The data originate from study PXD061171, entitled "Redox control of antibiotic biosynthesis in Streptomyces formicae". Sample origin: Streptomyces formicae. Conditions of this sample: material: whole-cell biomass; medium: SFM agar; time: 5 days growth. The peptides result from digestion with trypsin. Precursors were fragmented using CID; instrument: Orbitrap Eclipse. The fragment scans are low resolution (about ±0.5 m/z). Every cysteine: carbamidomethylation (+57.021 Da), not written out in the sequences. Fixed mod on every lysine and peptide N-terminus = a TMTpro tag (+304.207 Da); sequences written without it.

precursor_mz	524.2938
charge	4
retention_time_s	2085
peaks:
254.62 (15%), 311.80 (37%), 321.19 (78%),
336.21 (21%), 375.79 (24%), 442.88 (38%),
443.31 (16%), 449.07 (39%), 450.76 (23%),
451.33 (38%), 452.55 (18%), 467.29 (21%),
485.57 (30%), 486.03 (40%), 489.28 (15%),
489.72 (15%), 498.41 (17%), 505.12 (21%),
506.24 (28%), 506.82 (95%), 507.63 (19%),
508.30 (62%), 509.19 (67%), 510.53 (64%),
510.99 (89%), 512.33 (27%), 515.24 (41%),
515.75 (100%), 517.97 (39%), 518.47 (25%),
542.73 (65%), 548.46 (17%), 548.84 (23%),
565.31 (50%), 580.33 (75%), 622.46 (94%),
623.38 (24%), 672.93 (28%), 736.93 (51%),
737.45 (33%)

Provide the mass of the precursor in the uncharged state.
Computed: 2093.146 Da. Method: (m/z − 1.00728) × 4.

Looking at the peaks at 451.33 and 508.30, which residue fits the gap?
Spacing 56.97 -> glycine (G), residue mass 57.02.

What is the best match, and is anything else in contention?
1) RAAPAQEGSATQGGGK [0.99]

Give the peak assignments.
622.46 (y(4) or b(10) 2+), 508.30 (y(2)), 736.93 (b(12) 2+), 565.31 (y(3)), 451.33 (y(1)), 672.93 (b(11) 2+), 375.79 (y(5) 2+), 505.12 (y(8) 2+), 254.62 (y(2) 2+)

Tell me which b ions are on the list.
b11 and b12.

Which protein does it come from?
Uncharacterized protein (KY5_1671c, A0A291Q4R8), residues 92 to 107.

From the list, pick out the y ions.
y1, y2, y3, y5 and y8.